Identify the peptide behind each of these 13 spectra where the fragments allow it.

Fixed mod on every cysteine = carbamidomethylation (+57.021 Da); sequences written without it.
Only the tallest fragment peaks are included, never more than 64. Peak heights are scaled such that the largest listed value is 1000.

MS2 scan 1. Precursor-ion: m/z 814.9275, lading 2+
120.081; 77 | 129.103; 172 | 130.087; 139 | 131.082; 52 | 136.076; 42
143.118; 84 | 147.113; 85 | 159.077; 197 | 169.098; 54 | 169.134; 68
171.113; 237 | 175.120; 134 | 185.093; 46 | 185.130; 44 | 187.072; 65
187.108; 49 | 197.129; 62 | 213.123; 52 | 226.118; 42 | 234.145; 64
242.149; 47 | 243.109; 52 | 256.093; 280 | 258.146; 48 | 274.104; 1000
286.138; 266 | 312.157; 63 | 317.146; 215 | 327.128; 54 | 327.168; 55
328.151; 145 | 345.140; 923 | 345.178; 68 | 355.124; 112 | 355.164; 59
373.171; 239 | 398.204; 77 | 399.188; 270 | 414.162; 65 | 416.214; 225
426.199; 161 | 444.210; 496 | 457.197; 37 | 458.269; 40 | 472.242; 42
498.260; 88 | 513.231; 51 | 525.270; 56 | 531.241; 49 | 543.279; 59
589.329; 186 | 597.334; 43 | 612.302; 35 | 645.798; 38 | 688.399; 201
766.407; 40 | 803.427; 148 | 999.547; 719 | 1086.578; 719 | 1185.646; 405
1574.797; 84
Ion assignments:
147.11,y1 +K
234.15,y2 +S
589.33,y5 +NQI
688.40,y6 +V
803.43,y7 +D
999.55,y9 +PV
1086.58,y10 +S
1185.65,y11 +V
159.08,b2 +AS
274.10,b3 +D
345.14,b4 +A
444.21,b5 +V
543.28,b6 +V
129.10,y1-H2O
130.09,y1-NH3
256.09,b3-H2O
327.13,b4-H2O
426.20,b5-H2O
525.27,b6-H2O
612.30,b7-H2O
131.08,a2
317.15,a4
416.21,a5
143.12,internal AV-CO
169.10,internal VS-H2O
169.13,internal PV-CO
171.11,internal AV
185.09,internal SP
187.07,internal DA
187.11,internal VS
197.13,internal PV
242.15,internal QI
243.11,internal NQ
286.14,internal DAV
312.16,internal PVD
373.17,internal SDAV
399.19,internal SPVD
Shortlist:
- ASDAVVSPVDVNQISK - near certain, 99%

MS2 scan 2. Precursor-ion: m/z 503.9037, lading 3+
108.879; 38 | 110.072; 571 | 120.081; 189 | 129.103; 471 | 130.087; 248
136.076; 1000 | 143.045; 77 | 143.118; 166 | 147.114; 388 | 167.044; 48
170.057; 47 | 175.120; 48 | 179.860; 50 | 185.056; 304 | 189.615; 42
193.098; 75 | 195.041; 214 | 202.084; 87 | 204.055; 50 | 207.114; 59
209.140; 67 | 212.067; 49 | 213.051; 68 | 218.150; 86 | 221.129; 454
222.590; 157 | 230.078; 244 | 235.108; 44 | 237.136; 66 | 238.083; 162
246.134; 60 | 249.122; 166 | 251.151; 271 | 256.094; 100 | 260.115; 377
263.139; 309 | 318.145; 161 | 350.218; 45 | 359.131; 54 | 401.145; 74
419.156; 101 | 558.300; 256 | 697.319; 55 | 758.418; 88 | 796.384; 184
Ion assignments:
147.11,y1 +K
218.15,y2 +A
697.32,y6
796.38,y7 +V
230.08,b2 +DN
129.10,y1-H2O
130.09,y1-NH3
212.07,b2-H2O
213.05,b2-NH3
202.08,a2
350.22,internal LHV
110.07,imm(H)
136.08,imm(Y)
Shortlist:
- DNAYLHVDSNYAK - very likely, 90%

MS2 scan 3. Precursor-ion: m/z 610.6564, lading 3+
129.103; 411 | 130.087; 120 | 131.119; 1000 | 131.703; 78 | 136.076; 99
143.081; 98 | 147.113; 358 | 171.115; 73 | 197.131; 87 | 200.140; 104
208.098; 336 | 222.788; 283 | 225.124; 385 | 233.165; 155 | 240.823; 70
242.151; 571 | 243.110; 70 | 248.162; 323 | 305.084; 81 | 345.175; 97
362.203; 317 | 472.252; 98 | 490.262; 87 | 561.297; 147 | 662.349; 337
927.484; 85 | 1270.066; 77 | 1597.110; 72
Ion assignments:
147.11,y1 +K
248.16,y2 +T
362.20,y3 +N
490.26,y4 +Q
561.30,y5 +A
662.35,y6 +T
242.15,b2 +LQ
129.10,y1-H2O
130.09,y1-NH3
345.18,y3-NH3
472.25,y4-H2O
225.12,b2-NH3
197.13,internal PV
243.11,internal QN
Shortlist:
- LQNIRPVSMETAQNTK - very likely, 90%

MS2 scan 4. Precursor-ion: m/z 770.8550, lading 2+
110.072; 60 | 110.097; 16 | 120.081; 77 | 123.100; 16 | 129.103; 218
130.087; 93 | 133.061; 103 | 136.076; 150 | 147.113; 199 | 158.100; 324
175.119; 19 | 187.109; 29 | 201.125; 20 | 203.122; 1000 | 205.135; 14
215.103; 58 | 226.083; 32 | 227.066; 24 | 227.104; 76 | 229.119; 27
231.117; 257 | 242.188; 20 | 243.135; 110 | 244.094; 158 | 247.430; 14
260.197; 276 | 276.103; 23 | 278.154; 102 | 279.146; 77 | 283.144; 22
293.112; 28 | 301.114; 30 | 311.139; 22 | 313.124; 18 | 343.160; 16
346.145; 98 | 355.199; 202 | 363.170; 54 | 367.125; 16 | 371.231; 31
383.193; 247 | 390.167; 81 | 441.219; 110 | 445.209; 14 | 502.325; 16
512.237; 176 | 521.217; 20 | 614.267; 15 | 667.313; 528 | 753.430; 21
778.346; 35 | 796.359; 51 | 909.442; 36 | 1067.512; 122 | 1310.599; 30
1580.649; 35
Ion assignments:
147.11,y1 +K
278.15,y2 +M
441.22,y3 +Y
667.31,y5 +PE
796.36,y6 +E
909.44,y7 +L
1067.51,y9 +GT
1310.60,y11 +DQ
231.12,b2 +MV
346.15,b3 +D
129.10,y1-H2O
130.09,y1-NH3
778.35,y6-H2O
390.17,y6-NH3 2+
614.27,b6-H2O
203.12,a2
187.11,internal VD-CO
215.10,internal VD
227.10,internal EP
243.14,internal LE
244.09,internal DQ
293.11,internal EY
301.11,internal DQG
343.16,internal VDQ
136.08,imm(Y)
Shortlist:
- MVDQGTLEPEYMK - near certain, 99%

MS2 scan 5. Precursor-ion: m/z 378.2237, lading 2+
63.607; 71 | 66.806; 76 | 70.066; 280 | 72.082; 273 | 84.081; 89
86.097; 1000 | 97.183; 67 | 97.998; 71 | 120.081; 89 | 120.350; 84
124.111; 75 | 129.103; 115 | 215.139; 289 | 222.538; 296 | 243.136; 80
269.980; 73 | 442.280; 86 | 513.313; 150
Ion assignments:
442.28,y4
513.31,y5 +A
243.14,b2 +LE
215.14,a2
70.07,imm(P)
72.08,imm(V)
86.10,imm(L/I)
Shortlist:
- LEAPVAR - very likely, 90%

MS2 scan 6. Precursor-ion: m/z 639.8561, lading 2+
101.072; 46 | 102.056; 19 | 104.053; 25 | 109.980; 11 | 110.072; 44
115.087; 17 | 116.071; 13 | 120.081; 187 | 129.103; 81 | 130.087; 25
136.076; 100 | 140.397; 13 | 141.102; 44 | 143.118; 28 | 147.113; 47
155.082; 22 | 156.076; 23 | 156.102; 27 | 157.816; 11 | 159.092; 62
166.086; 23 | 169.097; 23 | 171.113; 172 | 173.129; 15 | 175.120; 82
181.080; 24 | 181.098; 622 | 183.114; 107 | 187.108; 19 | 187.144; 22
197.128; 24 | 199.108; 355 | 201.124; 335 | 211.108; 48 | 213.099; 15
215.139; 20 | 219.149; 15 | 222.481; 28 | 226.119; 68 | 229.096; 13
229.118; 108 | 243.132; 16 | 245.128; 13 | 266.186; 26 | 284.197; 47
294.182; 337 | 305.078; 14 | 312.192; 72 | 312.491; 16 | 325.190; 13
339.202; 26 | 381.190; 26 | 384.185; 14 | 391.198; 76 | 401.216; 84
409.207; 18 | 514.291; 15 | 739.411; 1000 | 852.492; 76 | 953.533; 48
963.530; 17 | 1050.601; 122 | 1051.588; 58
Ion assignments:
175.12,y1 +R
401.22,y3 +PE
514.29,y4 +I
739.41,y6 +PQ
852.49,y7 +I
953.53,y8 +T
1050.60,y9 +P
229.12,b2 +EV
384.19,y3-NH3
211.11,b2-H2O
409.21,b4-H2O
102.06,a1
201.12,a2
294.18,internal PTI-H2O
312.19,internal PTI
339.20,internal IPQ
101.07,imm(Q)
Shortlist:
- EVPTIPQIPER - near certain, 99%

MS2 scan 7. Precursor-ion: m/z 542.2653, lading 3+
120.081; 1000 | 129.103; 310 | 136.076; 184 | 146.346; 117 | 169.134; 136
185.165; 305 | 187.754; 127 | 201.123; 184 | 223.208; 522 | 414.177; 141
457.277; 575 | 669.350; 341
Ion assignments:
457.28,y5
669.35,y7 +PD
129.10,y1-H2O
Shortlist:
- DGDAAGEQVIPDPVGGK - toss-up, 60%

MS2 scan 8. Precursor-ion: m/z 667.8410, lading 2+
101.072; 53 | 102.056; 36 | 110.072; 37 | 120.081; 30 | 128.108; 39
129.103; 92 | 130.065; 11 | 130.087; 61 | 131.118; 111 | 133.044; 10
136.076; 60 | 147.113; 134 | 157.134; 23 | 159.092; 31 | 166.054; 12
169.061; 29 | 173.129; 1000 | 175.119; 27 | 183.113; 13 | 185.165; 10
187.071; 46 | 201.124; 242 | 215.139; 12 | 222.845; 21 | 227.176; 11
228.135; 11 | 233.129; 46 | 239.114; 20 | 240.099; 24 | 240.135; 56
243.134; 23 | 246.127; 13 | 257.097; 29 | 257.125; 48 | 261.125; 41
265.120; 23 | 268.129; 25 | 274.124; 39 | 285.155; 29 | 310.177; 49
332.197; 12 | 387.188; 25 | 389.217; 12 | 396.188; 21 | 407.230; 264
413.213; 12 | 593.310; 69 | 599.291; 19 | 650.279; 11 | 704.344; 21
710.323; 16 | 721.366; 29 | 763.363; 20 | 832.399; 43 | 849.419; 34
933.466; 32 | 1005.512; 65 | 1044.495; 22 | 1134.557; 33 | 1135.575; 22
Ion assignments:
147.11,y1 +K
310.18,y2 +Y
407.23,y3 +P
593.31,y4 +W
721.37,y5 +Q
849.42,y6 +Q
1005.51,y8 +GV
1134.56,y9 +E
201.12,b2 +SI
387.19,b4 +EG
129.10,y1-H2O
130.09,y1-NH3
389.22,y3-H2O
704.34,y5-NH3
832.40,y6-NH3
183.11,b2-H2O
173.13,a2
169.06,internal EG-H2O
187.07,internal EG
215.14,internal IE-CO
228.14,internal VQ
233.13,internal PY-CO
243.13,internal IE
257.13,internal QQ
261.13,internal PY
285.16,internal GVQ
413.21,internal GVQQ
101.07,imm(Q)
102.06,imm(E)
136.08,imm(Y)
159.09,imm(W)
Shortlist:
- SIEGVQQWPYK - near certain, 99%

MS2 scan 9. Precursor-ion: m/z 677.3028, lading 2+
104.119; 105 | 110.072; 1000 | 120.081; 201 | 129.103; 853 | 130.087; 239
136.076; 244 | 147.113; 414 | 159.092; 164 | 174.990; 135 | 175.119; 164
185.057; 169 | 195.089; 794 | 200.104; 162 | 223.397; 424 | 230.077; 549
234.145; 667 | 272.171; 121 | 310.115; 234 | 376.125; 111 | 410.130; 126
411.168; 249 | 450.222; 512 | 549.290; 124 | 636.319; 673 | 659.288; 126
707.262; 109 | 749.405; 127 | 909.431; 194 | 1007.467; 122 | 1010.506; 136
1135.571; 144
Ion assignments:
147.11,y1 +K
234.15,y2 +S
450.22,y4 +SE
549.29,y5 +V
636.32,y6 +S
749.41,y7 +I
909.43,y8 +C
230.08,b2 +DN
129.10,y1-H2O
130.09,y1-NH3
Shortlist:
- DNGGTCISVSESK - near certain, 99%

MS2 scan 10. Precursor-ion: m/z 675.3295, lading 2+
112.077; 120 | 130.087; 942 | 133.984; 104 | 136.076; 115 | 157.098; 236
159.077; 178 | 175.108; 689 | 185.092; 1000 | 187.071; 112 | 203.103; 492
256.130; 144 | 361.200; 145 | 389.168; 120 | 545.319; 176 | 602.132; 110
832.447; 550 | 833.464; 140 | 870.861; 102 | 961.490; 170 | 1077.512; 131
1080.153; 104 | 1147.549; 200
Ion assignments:
361.20,y2 +WR
545.32,y4 +AL
832.45,y7 +GVM
961.49,y8 +E
1147.55,y10 +AD
203.10,b2 +TT
389.17,b4 +AD
185.09,b2-H2O
256.13,b3-H2O
175.11,a2
157.10,internal GV
159.08,internal AD-CO
187.07,internal AD
Shortlist:
- TTADEGVMALWR - very likely, 90%

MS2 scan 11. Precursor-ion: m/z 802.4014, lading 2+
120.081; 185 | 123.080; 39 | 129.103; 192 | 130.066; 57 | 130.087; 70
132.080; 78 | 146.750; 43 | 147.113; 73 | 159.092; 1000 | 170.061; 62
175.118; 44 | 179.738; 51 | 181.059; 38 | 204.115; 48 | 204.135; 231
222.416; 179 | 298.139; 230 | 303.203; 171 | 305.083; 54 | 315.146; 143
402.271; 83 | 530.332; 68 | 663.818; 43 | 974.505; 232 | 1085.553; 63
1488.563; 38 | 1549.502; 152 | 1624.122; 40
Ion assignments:
147.11,y1 +K
204.14,y2 +G
303.20,y3 +V
402.27,y4 +V
530.33,y6 +GA
974.51,y10
129.10,y1-H2O
130.09,y1-NH3
1085.55,y11-NH3
298.14,b3-H2O
315.15,internal WQ
159.09,imm(W)
Shortlist:
- DSLWQSEDLGAVVGK - very likely, 90%

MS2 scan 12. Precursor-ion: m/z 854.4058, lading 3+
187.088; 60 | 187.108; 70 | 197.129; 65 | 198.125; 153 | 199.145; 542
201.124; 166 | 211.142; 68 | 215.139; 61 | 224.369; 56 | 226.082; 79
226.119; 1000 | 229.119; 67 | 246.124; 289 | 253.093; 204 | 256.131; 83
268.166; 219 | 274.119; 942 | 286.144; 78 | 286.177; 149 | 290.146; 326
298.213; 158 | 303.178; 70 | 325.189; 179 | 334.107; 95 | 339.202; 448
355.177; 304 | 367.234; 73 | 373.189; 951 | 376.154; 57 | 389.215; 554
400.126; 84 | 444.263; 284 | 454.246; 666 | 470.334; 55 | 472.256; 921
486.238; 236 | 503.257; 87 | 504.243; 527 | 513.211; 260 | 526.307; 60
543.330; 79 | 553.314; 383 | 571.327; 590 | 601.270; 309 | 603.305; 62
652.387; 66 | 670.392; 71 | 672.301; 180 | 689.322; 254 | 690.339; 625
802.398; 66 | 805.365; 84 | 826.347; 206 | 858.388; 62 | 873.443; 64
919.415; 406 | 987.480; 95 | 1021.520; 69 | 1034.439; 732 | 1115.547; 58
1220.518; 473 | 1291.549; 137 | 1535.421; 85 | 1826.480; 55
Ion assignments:
290.15,y2 +DR
389.22,y3 +V
504.24,y4 +D
603.31,y5 +V
690.34,y6 +S
805.37,y7 +D
919.42,y8 +N
1034.44,y9 +D
1220.52,y10 +W
1291.55,y11 +A
199.15,b2 +VV
286.18,b3 +S
472.26,b4 +W
571.33,b5 +V
670.39,b6 +V
486.24,y4-H2O
268.17,b3-H2O
454.25,b4-H2O
553.31,b5-H2O
652.39,b6-H2O
444.26,a4
543.33,a5
187.11,internal VS
197.13,internal VP
198.13,internal PQ-CO
226.12,internal PQ
246.12,internal SW-CO
274.12,internal SW
325.19,internal VPQ
334.11,internal M[Oxidation]DA
339.20,internal PQL
355.18,internal VSW-H2O
373.19,internal VSW
376.15,internal LM[Oxidation]D
672.30,internal PQLM[Oxidation]DA
Shortlist:
- VVSWVVPQLM[Oxidation]DAWDNDSVDVDR - near certain, 99%

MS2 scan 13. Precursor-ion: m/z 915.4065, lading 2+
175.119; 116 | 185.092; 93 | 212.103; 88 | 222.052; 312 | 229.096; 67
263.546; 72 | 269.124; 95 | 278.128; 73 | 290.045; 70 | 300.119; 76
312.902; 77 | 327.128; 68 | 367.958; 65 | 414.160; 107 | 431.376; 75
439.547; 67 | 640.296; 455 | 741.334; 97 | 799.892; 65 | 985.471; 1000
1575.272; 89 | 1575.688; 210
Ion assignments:
175.12,y1 +R
640.30,y5
741.33,y6 +T
985.47,y8 +PF
185.09,b2 +SP
300.12,b3 +D
414.16,b4 +N
212.10,internal NP
269.12,internal PNG
327.13,internal PDN
Shortlist:
- SPDNPNGYPFTPACHR - very likely, 90%

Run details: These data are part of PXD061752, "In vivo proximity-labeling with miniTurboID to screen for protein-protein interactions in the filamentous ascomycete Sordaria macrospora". Sample species: Sordaria macrospora. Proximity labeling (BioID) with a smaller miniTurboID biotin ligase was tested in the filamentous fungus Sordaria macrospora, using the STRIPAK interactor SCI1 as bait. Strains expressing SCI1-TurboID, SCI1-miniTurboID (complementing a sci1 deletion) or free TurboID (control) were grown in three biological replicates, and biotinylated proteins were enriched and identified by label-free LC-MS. Mycelium grown 3 days in BMM, biotin pulse; lysis, Strep-Tactin affinity capture of biotinylated proteins, SDS-PAGE, in-gel trypsin digestion, C18 StageTips; nanoLC C18 on Q Exactive HF, data-dependent top10 HCD; MaxQuant LFQ. Peptides were generated by digestion with trypsin. Acquisition was done on Q Exactive HF. These are deconvoluted peaks, so an ion of higher charge, the precursor included, can appear at its 1+ m/z.